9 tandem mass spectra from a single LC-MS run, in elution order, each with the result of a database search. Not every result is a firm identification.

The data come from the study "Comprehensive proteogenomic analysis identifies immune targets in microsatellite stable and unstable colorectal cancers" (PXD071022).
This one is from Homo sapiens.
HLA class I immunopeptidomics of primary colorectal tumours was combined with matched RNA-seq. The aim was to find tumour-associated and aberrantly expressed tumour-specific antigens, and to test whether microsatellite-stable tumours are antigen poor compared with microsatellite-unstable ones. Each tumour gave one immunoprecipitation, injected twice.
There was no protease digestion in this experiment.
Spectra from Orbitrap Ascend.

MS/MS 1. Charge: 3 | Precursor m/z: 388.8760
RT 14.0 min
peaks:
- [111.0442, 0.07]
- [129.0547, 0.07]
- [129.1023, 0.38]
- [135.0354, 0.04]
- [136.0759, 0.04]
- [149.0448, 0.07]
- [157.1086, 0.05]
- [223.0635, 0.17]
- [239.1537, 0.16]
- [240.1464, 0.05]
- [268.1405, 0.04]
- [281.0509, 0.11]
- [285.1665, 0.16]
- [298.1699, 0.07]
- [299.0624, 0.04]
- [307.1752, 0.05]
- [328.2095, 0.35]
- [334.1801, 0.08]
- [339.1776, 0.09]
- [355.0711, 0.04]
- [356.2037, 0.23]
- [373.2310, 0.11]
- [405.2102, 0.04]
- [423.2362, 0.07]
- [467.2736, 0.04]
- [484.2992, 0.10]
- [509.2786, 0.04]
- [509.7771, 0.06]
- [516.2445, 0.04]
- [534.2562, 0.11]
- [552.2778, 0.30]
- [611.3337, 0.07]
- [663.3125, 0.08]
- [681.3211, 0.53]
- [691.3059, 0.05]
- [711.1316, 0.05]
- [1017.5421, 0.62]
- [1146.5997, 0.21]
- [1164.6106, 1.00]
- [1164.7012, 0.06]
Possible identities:
1. RQAKEERTF (0.99)
Formula: C49H81N17O16
Calculated mass: 1163.6047 Da
Share of listed intensity explained: 54%
Backbone bonds with an ion: 5 of 8
Neutral mass: 1163.606 Da
Residues whose order the peaks leave open: R1-Q2, R7-F9
Annotated peaks:
268.1405,b2-NH3
285.1665,b2
298.1699,b5-H2O(2+)
307.1752,b5(2+)
328.2095,a3
339.1776,b3-NH3
356.2037,b3
405.2102,y6(2+)
423.2362,y3
467.2736,b4-NH3
484.2992,b4
516.2445,internal-EERT
552.2778,y4
663.3125,y5-H2O
681.3211,y5
1164.6106,p

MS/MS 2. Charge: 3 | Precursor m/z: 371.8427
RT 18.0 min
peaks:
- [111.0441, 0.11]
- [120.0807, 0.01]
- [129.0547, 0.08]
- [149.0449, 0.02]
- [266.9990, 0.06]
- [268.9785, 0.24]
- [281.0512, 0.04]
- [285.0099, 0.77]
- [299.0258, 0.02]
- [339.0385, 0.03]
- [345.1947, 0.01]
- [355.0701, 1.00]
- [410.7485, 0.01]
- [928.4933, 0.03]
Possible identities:
1. RLHNENAEM (0.60)
2. another sequence or form (0.40)
Neutral mass: 1112.506 Da
Annotated peaks: none made

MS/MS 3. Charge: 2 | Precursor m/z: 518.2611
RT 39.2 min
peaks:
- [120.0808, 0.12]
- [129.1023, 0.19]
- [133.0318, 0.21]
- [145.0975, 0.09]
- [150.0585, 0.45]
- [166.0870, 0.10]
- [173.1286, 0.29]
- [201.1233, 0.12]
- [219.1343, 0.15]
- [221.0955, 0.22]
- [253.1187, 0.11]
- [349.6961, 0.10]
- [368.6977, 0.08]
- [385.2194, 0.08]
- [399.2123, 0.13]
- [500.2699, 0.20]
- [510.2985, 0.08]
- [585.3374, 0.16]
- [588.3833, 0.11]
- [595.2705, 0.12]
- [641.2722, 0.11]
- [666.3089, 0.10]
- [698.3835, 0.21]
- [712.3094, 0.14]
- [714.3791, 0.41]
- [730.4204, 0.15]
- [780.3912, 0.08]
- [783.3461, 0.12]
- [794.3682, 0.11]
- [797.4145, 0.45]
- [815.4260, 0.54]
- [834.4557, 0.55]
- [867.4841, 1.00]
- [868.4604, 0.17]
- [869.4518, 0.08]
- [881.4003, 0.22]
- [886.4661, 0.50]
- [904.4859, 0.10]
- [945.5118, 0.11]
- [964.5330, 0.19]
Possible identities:
1. KQQSLETAM (0.99)
Formula: C42H74N12O16S
Calculated mass: 1034.5066 Da
Share of listed intensity explained: 37%
Backbone bonds with an ion: 5 of 8
Neutral mass: 1034.508 Da
Residues whose order the peaks leave open: K1-Q3, S4-L5
Annotated peaks:
150.0585,y1
221.0955,y2
385.2194,b3
399.2123,b7-H2O(2+)
585.3374,b5
714.3791,b6
797.4145,b7-H2O
815.4260,b7
868.4604,b8-H2O
886.4661,b8

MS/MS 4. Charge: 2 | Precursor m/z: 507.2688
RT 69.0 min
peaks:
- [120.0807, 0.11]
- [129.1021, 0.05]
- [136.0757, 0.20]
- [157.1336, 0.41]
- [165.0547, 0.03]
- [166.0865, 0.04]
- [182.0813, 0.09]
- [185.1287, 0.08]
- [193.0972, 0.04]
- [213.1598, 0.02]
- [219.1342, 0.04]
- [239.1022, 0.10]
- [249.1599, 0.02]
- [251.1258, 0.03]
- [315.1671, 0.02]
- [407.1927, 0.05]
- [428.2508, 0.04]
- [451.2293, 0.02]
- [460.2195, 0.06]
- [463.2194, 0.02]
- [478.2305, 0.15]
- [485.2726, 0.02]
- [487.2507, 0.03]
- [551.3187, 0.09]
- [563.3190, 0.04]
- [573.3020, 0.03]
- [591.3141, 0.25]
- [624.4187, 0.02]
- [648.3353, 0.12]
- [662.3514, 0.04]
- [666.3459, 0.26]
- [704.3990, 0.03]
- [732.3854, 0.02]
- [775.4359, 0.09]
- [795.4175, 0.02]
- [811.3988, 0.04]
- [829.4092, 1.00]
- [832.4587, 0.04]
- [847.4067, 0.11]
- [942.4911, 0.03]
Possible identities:
1. ALYDKALGY (0.99)
Formula: C48H72N10O14
Calculated mass: 1012.5229 Da
Share of listed intensity explained: 82%
Backbone bonds with an ion: 8 of 8
Neutral mass: 1012.523 Da
Residues whose order the peaks leave open: none
Annotated peaks:
136.0757,immonium Y
157.1336,a2
182.0813,y1
185.1287,b2
239.1022,y2
315.1671,internal-DKA
407.1927,internal-YDK
428.2508,internal-DKAL
463.2194,b4
478.2305,internal-YDKA
551.3187,y5
563.3190,a5
573.3020,b5-H2O
591.3141,b5
648.3353,y6-H2O
662.3514,b6
666.3459,y6
775.4359,b7
811.3988,y7-H2O
829.4092,y7
832.4587,b8
942.4911,y8

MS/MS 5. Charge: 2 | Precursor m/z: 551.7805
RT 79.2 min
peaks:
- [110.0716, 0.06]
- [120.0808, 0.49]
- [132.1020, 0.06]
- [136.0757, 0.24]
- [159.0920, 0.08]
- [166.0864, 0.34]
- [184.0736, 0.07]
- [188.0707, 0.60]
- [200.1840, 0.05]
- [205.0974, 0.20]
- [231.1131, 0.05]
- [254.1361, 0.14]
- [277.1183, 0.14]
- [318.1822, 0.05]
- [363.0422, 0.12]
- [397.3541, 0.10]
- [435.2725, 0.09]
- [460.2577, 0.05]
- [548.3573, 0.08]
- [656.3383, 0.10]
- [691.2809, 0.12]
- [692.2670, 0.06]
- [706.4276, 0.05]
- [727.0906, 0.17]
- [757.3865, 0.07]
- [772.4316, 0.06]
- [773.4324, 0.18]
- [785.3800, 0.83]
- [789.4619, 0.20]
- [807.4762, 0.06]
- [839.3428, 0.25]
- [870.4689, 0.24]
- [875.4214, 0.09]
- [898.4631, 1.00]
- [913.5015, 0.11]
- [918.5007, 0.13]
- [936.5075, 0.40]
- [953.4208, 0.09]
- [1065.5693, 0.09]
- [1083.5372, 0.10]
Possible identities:
1. GFLHGGLCLW (0.65)
2. IREQEEIW (0.10)
3. another sequence or form (0.25)
Neutral mass: 1101.546 Da
Annotated peaks (first sequence):
110.0716,immonium H
120.0808,immonium F
159.0920,immonium W
205.0974,b2
318.1822,b3
757.3865,a8
785.3800,b8
870.4689,a9
898.4631,b9

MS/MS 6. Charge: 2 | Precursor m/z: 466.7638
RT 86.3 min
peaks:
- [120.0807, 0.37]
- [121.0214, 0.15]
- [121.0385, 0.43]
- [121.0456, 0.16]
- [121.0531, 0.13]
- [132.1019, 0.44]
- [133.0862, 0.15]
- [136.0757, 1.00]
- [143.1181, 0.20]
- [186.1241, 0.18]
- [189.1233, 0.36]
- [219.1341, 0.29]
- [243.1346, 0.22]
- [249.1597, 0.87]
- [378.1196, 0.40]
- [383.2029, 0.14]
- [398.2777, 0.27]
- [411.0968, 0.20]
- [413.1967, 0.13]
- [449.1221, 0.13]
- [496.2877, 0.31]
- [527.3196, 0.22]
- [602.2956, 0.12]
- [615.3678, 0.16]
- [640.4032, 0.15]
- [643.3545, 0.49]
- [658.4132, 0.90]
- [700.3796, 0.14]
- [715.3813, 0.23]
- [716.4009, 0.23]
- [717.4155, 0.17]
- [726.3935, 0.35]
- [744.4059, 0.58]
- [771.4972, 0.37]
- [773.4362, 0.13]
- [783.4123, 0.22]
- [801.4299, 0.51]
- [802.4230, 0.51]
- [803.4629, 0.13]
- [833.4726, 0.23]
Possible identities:
1. RPELFTGL (0.98)
Formula: C43H69N11O12
Calculated mass: 931.5127 Da
Share of listed intensity explained: 30%
Backbone bonds with an ion: 5 of 7
Neutral mass: 931.513 Da
Residues whose order the peaks leave open: R1-E3
Annotated peaks:
120.0807,immonium F
132.1019,y1
189.1233,y2
383.2029,b3
496.2877,b4
643.3545,b5
726.3935,b6-H2O
744.4059,b6
783.4123,b7-H2O
801.4299,b7

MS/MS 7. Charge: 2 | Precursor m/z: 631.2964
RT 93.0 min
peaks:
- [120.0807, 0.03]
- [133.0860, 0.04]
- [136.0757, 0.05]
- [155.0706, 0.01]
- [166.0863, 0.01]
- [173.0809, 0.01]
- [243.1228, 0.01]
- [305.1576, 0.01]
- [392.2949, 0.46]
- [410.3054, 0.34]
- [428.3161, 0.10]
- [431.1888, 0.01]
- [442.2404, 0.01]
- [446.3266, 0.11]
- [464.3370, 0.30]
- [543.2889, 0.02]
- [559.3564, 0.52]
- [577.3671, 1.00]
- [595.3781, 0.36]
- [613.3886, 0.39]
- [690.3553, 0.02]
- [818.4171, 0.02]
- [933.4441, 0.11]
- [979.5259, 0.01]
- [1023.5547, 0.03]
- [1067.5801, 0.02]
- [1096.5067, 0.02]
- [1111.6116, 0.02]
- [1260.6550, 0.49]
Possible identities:
1. RVADTFQDYF (0.90)
Formula: C58H80N14O18
Calculated mass: 1260.5775 Da
Share of listed intensity explained: 6%
Backbone bonds with an ion: 6 of 9
Neutral mass: 1260.578 Da
Residues whose order the peaks leave open: R1-D4
Annotated peaks:
120.0807,immonium F
136.0757,immonium Y
166.0863,y1
442.2404,b4
543.2889,b5
690.3553,b6
818.4171,b7
933.4441,b8
1096.5067,b9

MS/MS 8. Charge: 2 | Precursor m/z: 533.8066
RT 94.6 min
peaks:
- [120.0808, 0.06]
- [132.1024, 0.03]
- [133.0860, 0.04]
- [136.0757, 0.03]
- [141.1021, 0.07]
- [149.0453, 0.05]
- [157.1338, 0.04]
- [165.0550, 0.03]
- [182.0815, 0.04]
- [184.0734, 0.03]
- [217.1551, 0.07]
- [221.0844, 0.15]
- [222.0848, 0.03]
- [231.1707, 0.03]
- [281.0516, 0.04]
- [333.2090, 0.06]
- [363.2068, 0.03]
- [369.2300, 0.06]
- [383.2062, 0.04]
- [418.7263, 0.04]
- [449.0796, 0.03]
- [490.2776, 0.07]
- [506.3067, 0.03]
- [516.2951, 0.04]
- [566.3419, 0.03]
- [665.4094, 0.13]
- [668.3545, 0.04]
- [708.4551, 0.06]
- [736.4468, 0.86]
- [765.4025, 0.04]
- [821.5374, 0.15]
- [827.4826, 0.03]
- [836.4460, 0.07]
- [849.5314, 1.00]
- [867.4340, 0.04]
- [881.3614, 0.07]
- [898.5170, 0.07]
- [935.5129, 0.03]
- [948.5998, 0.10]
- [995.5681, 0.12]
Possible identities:
1. APAAFHLQVL (0.90)
Formula: C51H79N13O12
Calculated mass: 1065.5971 Da
Share of listed intensity explained: 14%
Backbone bonds with an ion: 5 of 9
Neutral mass: 1065.599 Da
Residues whose order the peaks leave open: A4-Q8
Annotated peaks:
120.0808,immonium F
132.1024,y1
141.1021,a2
231.1707,y2
418.7263,b8(2+)
827.4826,y7
836.4460,b8
898.5170,y8
935.5129,b9
995.5681,y9

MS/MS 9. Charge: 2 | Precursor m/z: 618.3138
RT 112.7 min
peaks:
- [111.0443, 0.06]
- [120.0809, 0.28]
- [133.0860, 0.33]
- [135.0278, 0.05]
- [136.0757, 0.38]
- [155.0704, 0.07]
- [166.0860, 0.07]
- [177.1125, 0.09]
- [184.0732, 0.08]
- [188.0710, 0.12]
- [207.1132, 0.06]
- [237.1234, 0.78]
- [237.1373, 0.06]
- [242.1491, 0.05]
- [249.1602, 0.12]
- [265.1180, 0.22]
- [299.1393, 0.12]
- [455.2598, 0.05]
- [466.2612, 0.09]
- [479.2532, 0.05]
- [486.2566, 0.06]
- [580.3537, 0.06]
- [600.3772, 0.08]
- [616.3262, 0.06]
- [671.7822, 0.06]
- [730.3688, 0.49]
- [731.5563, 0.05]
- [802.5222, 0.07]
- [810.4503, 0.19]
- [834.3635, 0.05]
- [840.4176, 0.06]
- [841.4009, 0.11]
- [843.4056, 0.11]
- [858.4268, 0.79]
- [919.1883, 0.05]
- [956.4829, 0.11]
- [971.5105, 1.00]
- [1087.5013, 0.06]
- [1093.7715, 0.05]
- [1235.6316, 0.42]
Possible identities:
1. TYIQNFRFF (0.99)
Formula: C61H82N14O14
Calculated mass: 1234.6135 Da
Share of listed intensity explained: 61%
Backbone bonds with an ion: 5 of 8
Neutral mass: 1234.613 Da
Residues whose order the peaks leave open: T1-Y2, F6-F8
Annotated peaks:
120.0809,immonium F
136.0757,immonium Y
166.0860,y1
237.1234,a2
242.1491,internal-IQ
265.1180,b2
486.2566,y7(2+)
616.3262,y4
730.3688,y5
841.4009,y6-NH3
858.4268,y6
971.5105,y7